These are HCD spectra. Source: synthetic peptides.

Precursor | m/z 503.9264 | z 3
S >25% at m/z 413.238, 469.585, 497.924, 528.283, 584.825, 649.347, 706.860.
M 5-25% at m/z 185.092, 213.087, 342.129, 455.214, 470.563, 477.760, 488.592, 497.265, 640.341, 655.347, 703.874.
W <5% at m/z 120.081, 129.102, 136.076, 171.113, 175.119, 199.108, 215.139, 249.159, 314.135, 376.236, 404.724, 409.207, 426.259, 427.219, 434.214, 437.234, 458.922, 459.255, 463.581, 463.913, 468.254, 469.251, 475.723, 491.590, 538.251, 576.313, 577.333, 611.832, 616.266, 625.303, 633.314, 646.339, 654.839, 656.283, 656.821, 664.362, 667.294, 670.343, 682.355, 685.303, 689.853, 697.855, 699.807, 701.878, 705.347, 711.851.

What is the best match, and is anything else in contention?
PDELTEPGRATPAR
Probability: 99%

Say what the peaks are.
175.12: y1
413.24: y8²⁺
477.76: y9²⁺
528.28: y10²⁺
584.83: y11²⁺
649.35: y12²⁺
706.86: y13²⁺
213.09: b2
342.13: b3
455.21: b4
685.30: b6
404.72: y8-NH3²⁺
469.25: y9-NH3²⁺
576.31: y11-NH3²⁺
640.34: y12-H2O²⁺
697.86: y13-H2O²⁺
538.25: b5-H2O
667.29: b6-H2O
185.09: a2
314.14: a3
427.22: a4
497.92: parent-H2O³⁺
171.11: int TP-CO
199.11: int TP
215.14: int LT

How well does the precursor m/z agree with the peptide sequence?
The calculated m/z equals 503.9267; accordingly, the error equals -0.6 ppm.

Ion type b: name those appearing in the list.
b2, b3, b4 and b6.

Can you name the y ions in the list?
y1, y8, y9, y10, y11, y12 and y13.

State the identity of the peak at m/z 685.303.
Peak at m/z 685.303, assigned b6: the first 6 residues (PDELTE), charge 1+.